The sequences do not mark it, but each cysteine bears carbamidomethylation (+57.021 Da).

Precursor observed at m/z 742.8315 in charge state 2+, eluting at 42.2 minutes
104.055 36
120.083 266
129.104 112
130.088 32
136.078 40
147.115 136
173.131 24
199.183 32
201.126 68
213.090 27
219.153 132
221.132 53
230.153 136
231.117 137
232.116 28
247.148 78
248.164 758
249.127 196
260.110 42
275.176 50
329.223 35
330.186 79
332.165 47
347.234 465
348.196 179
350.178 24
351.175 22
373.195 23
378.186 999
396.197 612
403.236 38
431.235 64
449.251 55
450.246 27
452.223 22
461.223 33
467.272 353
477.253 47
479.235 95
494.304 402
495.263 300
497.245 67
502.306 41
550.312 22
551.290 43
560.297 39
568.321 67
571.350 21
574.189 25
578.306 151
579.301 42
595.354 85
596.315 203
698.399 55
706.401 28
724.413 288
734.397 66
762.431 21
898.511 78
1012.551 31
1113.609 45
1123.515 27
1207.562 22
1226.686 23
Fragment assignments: 147.115 y1 +K, 275.176 y3 +GA, 403.236 y4 +Q, 502.306 y5 +V, 762.431 y7 +M[+15.9949]I, 129.104 y1-H2O, 130.088 y1-NH3, 201.126 y2-NH3, 213.090 b2-H2O, 574.189 b5-H2O, 104.055 imm. M
Best candidate: ETMDDMM[+15.9949]IVQGAK
Certainty: 85%
Close rivals: ETMDDM[+15.9949]MIVQGAK (5%)
Error: +8.6 ppm | Matched intensity: 8% | Cleavages seen: 5 of 12 | Source protein: Demethylmenaquinone methyltransferase (menG, A0A1D2JWW0) | Neutral mass: 1483.648 Da

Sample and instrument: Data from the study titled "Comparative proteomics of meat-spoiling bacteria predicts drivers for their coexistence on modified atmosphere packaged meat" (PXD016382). Recorded for this sample: material: bacterial cells; medium: meat simulation medium; time: exponential growth phase. Protease used: trypsin. The instrument in this experiment was Q Exactive HF-X; ions were fragmented by HCD.